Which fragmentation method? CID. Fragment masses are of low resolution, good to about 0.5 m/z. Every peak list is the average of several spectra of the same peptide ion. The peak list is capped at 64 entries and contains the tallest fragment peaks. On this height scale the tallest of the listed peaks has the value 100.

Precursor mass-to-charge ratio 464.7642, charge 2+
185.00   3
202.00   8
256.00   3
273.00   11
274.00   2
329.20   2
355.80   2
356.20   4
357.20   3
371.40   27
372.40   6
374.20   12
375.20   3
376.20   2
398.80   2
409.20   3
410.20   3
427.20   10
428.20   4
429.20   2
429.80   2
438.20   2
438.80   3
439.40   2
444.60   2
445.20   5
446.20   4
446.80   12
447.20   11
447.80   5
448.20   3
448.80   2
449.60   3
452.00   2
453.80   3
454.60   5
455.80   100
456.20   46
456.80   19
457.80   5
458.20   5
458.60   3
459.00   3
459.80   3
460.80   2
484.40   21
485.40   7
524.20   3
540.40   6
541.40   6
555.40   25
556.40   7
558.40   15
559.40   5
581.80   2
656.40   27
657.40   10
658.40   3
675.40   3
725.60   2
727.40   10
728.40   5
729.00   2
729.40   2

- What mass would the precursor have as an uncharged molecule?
  That works out to 927.514 Da: (m/z − 1.00728) × 2.

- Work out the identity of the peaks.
  b2-NH3 185.00
b2 202.00
b3 273.00
b4-H2O 356.20
y3 371.40
y3 M+1 372.40
b4 374.20
b4 M+1 375.20
b5-H2O 427.20
b5 445.20
precursor-H2O^2+ 455.80
y4 484.40
y4 M+1 485.40
y5 555.40
y5 M+1 556.40
b6 558.40
b6 M+1 559.40
y6 656.40
y6 M+1 657.40
y7 727.40
y7 M+1 728.40

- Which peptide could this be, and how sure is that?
  NSATAIPVR
Assignment confidence: 0.99
Alternative assignments: -

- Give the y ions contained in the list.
  y3, y4, y5, y6 and y7.